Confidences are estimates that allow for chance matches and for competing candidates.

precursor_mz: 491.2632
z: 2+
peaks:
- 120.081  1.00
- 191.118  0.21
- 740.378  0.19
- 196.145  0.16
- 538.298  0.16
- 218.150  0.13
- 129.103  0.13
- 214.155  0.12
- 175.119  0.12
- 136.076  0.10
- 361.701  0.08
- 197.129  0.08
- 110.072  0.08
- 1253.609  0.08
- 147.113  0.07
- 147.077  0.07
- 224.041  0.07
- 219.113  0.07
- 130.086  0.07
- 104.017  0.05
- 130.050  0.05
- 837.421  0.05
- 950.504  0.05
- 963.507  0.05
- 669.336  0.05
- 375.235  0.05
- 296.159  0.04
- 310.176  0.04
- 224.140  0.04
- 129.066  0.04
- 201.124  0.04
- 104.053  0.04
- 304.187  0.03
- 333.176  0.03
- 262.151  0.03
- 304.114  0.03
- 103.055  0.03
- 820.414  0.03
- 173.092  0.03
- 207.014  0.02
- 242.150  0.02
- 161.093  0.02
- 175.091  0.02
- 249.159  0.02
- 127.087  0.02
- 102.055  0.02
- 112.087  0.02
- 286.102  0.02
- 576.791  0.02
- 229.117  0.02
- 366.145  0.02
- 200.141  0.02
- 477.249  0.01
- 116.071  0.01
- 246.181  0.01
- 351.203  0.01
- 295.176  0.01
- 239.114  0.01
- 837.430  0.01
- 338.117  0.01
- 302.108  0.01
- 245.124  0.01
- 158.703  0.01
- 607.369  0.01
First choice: QIAMYLSR
P(correct): 99%
Alternatives: none found
Precursor mass error: +0.5 ppm; Share of listed intensity explained: 24%; Cleavages seen: 6 of 7; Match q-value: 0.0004; Order taken from the database: Q1-I2
Peak annotations:
ion	m/z
immonium M	104.053
immonium R-NH3	112.087
immonium Y	136.076
y1	175.119
a2	214.155
b2-H2O	224.140
b2	242.150
y2-NH3	245.124
y2	262.151
b3-H2O	295.176
b3-NH3	296.159
y3	375.235
y4	538.298
y5	669.336
y6	740.378

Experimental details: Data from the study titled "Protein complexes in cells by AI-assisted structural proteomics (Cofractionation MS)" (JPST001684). This one is from Bacillus subtilis subsp. subtilis str. 168. Sample details: strain: 168. The protein sample was treated with trypsin for digestion. The measurements were made on Q Exactive.